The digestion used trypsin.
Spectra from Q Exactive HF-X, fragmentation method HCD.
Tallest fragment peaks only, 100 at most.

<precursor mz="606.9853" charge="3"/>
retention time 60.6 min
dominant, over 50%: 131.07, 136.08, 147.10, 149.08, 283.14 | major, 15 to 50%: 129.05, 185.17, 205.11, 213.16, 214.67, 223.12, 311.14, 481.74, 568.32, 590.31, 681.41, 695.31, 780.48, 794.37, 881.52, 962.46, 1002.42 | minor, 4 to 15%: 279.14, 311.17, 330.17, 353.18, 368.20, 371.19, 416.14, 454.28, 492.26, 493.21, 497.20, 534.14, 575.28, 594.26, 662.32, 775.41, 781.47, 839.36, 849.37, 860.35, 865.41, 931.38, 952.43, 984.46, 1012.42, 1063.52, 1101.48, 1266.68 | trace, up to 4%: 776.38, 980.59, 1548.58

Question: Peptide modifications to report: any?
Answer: None.

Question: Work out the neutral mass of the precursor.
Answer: 1817.934 Da, where the mass equals 3 times (m/z − 1.00728).

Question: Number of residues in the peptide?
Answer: Residues: 16.

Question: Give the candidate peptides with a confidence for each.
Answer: YFIEGDNVTVINGLHK, secure

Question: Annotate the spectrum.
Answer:
136.08  imm. Y
283.14  a2+
881.52  y8+
681.41  y6+
311.14  b2+
568.32  y5+
780.48  y7+
1266.68  y12+
454.28  y4+
416.14  internal-EGDN
839.36  b7+
980.59  y9+

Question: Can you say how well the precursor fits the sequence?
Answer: Against the calculated m/z of 606.9843, the error is +1.6 ppm.